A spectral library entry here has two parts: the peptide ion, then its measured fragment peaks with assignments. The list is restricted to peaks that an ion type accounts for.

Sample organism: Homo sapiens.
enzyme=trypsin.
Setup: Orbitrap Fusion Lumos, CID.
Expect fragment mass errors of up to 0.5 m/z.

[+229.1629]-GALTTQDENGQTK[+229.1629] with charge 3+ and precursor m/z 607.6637
303.38 97 y3(2+)
376.32 701 y1
377.30 198 y1+i
471.39 166 b3
477.37 1000 y2
478.40 362 y2+i
511.07 97 y7(2+)
572.40 292 b4
573.42 125 b4+i
587.34 133 y3-H2O
588.37 159 y3-NH3
655.51 85 b5-H2O
662.45 191 y4
673.43 494 b5
674.51 80 b5+i
801.56 261 b6
916.58 119 b7
1045.58 126 b8
Assignment confidence: firm, 99%